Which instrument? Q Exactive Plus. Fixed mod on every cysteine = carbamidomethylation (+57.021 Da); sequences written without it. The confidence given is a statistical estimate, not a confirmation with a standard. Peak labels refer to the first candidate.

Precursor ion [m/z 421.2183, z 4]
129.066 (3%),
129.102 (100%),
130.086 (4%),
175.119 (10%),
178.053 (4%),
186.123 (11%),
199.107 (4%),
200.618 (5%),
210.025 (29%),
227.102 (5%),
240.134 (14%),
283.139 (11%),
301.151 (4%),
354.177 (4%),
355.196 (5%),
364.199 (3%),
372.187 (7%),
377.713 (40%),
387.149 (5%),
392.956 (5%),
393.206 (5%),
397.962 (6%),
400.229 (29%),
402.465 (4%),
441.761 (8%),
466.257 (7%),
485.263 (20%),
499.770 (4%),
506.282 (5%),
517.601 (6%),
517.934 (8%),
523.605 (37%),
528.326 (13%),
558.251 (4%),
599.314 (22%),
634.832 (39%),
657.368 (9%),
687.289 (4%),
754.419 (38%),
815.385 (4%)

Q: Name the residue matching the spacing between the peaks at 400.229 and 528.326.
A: The gap comes to 128.097. The residue that fits is lysine (K), residue mass 128.095.

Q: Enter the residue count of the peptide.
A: A total of 15 residues.

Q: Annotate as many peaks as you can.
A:
175.12 → y1
400.23 → y3
200.62 → y3²⁺
528.33 → y4
657.37 → y5
754.42 → y6
377.71 → y6²⁺
441.76 → y7²⁺
506.28 → y8²⁺
599.31 → y10²⁺
634.83 → y11²⁺
466.26 → y12³⁺
485.26 → y13³⁺
364.20 → y13⁴⁺
523.61 → y14³⁺
392.96 → y14⁴⁺
129.07 → internal AG
186.12 → internal GK
199.11 → internal PE-CO
227.10 → internal PE
301.15 → internal DGK
355.20 → internal EKP
372.19 → internal DGKA
387.15 → internal AGEE
393.21 → y14⁴⁺ iso1

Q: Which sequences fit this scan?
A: [+42.0106]-ADGKAGEEKPEKPQR - almost certain